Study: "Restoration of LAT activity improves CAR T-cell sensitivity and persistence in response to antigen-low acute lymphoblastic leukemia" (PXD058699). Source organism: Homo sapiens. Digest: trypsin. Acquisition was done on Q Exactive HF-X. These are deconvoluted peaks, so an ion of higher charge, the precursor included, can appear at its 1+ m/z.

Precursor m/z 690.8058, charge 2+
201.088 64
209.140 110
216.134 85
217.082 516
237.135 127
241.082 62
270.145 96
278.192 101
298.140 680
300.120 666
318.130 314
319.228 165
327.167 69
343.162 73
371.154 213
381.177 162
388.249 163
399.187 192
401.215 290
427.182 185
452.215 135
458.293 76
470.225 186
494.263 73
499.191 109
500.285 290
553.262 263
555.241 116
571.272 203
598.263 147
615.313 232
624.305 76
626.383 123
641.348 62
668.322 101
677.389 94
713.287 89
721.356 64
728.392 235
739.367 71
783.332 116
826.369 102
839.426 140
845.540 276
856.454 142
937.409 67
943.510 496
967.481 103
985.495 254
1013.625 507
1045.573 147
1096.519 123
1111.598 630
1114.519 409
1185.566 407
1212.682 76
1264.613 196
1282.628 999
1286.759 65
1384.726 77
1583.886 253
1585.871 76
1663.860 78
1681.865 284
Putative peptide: PAEEQLDVGQS(ph)K (0.90)
Elemental formula: C54H90N15O25P | Explained intensity: 29% | Bond coverage: 6 of 11 | Measured neutral mass: 1379.597 Da | Residues the ladder does not order: P1-E3, G9-K12
Peak assignments: 298.140: b3, 1185.566: y11-H3PO4, 401.215: y4-H3PO4, 500.285: y5-H3PO4, 985.495: y9-H3PO4, 728.392: y7-H3PO4, 615.313: y6-H3PO4, 399.187: a4, 427.182: b4, 598.263: y5, 856.454: y8-H3PO4, 555.241: b5, 499.191: y4, 826.369: y7, 668.322: b6, 270.145: a3, 713.287: y6, 216.134: y2-H3PO4, 937.409: y8-NH3